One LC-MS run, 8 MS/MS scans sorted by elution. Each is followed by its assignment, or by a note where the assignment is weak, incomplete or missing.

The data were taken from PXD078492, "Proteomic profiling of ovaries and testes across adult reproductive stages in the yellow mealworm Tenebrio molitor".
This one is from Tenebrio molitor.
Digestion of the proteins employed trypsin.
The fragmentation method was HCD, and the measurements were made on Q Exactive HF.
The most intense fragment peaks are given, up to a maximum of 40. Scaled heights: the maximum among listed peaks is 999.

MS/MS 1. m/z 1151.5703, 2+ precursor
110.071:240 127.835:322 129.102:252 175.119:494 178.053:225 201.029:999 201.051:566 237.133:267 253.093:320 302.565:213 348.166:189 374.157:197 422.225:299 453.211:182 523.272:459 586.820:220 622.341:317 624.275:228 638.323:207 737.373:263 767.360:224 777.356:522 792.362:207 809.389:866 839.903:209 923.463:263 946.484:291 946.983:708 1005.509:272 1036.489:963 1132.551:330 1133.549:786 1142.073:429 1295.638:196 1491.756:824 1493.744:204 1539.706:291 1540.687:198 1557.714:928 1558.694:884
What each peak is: 809.389 (b8); 1491.756 (y15); 1133.549 (b12-NH3 iso1); 523.272 (y5); 1142.073 (parent-NH3²⁺); 1132.551 (b12-NH3); 253.093 (b2); 622.341 (y6); 422.225 (y4); 1005.509 (b10); 737.373 (y7); 923.463 (y9); 129.102 (y1-H2O); 110.071 (Imm-H); 624.275 (b6); 839.903 (b17²⁺); 792.362 (b8-NH3); 1295.638 (y13); 348.166 (b3-H2O); 453.211 (b4)
Proposed sequence: HDLSGNGKPVSGDISVDVTSTSK selected as M+2 (high, 90%)
Formula: C95H158N28O38
Observed mass: 2301.126 Da (M+2 peak)
Order not fixed by the main ion series: H1-D2, L3-S4, G5-N6, G7-K8, P9-V10, S11-I14, S15-V16, S20-K23

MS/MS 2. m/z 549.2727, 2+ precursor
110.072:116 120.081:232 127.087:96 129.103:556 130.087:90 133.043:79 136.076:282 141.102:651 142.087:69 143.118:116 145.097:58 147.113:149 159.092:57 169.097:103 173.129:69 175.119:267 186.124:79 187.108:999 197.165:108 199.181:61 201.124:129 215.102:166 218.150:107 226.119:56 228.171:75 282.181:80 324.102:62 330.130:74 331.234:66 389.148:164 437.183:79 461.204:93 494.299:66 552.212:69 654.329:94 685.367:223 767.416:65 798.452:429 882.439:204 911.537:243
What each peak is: 187.108 (a2); 129.103 (y1-H2O); 136.076 (Imm-Y); 882.439 (y7); 215.102 (b2); 389.148 (DLC[Carbamidomethyl] internal); 147.113 (y1); 201.124 (y2-NH3); 218.150 (y2); 654.329 (y5); 130.087 (y1-NH3); 133.043 (Imm-C(cam)); 437.183 (LC[Carbamidomethyl]Y internal); 330.130 (b3); 552.212 (DLC[Carbamidomethyl]Y internal); 331.234 (y3); 494.299 (y4); 767.416 (y6)
Proposed sequence: DVDLC[Carbamidomethyl]YIAK selected as M+1 (very high, 99%)
Formula: C48H77N11O16S
Observed mass: 1096.531 Da (M+1 peak)
Order not fixed by the main ion series: D1-V2

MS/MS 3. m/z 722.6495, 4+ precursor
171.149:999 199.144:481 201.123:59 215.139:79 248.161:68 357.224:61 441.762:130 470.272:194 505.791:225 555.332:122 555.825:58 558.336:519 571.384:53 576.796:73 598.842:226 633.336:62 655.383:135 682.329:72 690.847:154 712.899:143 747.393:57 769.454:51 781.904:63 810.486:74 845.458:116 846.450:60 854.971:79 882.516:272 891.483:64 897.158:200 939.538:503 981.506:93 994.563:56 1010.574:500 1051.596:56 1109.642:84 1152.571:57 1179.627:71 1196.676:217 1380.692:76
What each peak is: 171.149 (a2); 558.336 (y4); 939.538 (y8); 1010.574 (y9); 199.144 (b2); 882.516 (y7); 598.842 (y11²⁺); 505.791 (y9²⁺); 1196.676 (y11); 897.158 (y26³⁺); 470.272 (y8²⁺); 712.899 (y13²⁺); 655.383 (y12²⁺); 441.762 (y7²⁺); 1109.642 (y10); 854.971 (y16²⁺); 810.486 (b8); 357.224 (ISR internal); 846.450 (b17²⁺); 201.123 (IS internal); 1051.596 (b11); 994.563 (b10)
Proposed sequence: VVISRPTGPSGQGNLDISVAGPNIPTK[Carbamidomethyl]R (very low, 35%)
Observed mass: 2886.569 Da

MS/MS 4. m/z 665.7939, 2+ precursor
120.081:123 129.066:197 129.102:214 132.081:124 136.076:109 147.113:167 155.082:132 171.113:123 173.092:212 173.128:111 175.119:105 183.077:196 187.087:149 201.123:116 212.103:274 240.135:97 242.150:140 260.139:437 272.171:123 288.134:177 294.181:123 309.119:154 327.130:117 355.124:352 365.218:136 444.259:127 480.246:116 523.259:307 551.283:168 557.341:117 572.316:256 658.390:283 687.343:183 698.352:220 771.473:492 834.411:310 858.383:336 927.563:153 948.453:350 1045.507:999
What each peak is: 355.124 (b4-H2O); 858.383 (y7); 698.352 (y6); 129.102 (y1-H2O); 173.092 (a2); 183.077 (b2-H2O); 551.283 (y5); 147.113 (y1); 365.218 (y3); 294.181 (y2); 120.081 (Imm-F); 480.246 (y4)
Proposed sequence: EAGDVC[Carbamidomethyl]FADAFK selected as M+1 (very high, 99%)
Formula: C58H84N14O20S
Observed mass: 1329.573 Da (M+1 peak)
Order not fixed by the main ion series: E1-V5

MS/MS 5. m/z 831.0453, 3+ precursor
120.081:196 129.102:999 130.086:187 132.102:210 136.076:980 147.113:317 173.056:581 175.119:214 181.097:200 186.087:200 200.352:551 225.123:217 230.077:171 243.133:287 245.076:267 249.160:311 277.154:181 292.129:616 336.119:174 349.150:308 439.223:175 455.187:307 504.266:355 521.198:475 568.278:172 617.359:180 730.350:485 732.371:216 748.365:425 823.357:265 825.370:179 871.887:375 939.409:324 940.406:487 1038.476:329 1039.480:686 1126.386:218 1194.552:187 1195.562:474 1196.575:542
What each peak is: 136.076 (Imm-Y); 1196.575 (b13-NH3); 730.350 (b8-H2O); 1195.562 (b13-H2O); 748.365 (b8); 871.887 (y16²⁺); 504.266 (y4); 249.160 (a2); 349.150 (YQG internal); 243.133 (y2-H2O); 823.357 (y15²⁺); 732.371 (y6); 132.102 (y1); 186.087 (GGA internal); 277.154 (b2); 617.359 (y5)
Proposed sequence: LYQGTGGAPPPSSGDEDEDLKDEL selected as M+1 (high, 90%)
Formula: C105H160N26O44
Observed mass: 2490.114 Da (M+1 peak)
Order not fixed by the main ion series: L1-Y2, Q3-A8, P10-E18, K21-E23

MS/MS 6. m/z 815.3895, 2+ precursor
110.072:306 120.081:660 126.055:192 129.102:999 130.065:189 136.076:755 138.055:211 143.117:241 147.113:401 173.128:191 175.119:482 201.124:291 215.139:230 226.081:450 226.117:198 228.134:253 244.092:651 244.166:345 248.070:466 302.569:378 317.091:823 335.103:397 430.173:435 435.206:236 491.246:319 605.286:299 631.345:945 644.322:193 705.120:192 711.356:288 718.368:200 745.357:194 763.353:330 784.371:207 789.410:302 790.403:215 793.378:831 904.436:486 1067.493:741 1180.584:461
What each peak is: 129.102 (y1-H2O); 317.091 (b3-H2O); 136.076 (Imm-Y); 1067.493 (y9); 904.436 (y8); 248.070 (b2); 1180.584 (y10); 430.173 (b4-H2O); 147.113 (y1); 335.103 (b3); 491.246 (y4); 789.410 (y7); 605.286 (y5); 718.368 (y6)
Proposed sequence: SC[Carbamidomethyl]SILYDALNTQDK selected as M+2 (very high, 99%)
Formula: C68H110N18O26S
Observed mass: 1628.764 Da (M+2 peak)
Order not fixed by the main ion series: S1-C2, T11-D13

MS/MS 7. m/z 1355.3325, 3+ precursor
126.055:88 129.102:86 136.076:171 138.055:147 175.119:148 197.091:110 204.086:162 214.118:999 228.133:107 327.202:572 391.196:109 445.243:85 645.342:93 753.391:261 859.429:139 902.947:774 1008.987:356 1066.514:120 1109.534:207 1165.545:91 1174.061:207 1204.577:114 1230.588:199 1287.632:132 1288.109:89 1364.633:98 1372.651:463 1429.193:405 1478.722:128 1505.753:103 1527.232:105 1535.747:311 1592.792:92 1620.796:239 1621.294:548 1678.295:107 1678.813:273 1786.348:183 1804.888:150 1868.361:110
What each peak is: 214.118 (b2); 902.947 (y15²⁺); 327.202 (b3); 1372.651 (y24²⁺); 1429.193 (y25²⁺); 1008.987 (y17²⁺); 1535.747 (y27²⁺); 753.391 (y12²⁺); 1620.796 (y13); 1174.061 (y20²⁺); 1109.534 (y19²⁺); 1230.588 (y21²⁺); 1786.348 (y32²⁺); 136.076 (Imm-Y); 1804.888 (y15); 175.119 (y1); 859.429 (y14²⁺); 1478.722 (y26²⁺); 1204.577 (b11); 197.091 (b2-NH3); 391.196 (NLY internal); 228.133 (NL internal); 1678.295 (y30²⁺); 1527.232 (y27-NH3²⁺); 1505.753 (y12); 645.342 (y5); 1165.545 (y20-NH3²⁺)
Proposed sequence: VNLYSEDGINVLGNLIESNPDSPDRHYYGALHVYAR selected as M+3 (moderate, 75%); else VNLYSEDGIN[Deamidated]VLGNLIESNPDSPDRHYYGALHVYAR selected as M+2 (very low, 20%)
Observed mass: 4062.976 Da (M+3 peak)

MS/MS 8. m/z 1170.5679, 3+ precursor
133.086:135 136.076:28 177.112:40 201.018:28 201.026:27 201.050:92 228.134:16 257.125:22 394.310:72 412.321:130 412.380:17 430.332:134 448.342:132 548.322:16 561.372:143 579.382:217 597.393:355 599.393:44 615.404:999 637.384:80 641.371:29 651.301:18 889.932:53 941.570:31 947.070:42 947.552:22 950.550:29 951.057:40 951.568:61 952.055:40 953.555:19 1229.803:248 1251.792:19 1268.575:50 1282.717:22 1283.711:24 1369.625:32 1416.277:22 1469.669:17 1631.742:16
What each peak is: 889.932 (b15²⁺); 1268.575 (y10); 1369.625 (y11); 136.076 (Imm-Y); 651.301 (y5); 1631.742 (y13)
Proposed sequence: LVTYFDKYYADLTNAVYVTPEEYVQDNFK selected as M+1 (low, 60%)
Observed mass: 3508.682 Da (M+1 peak)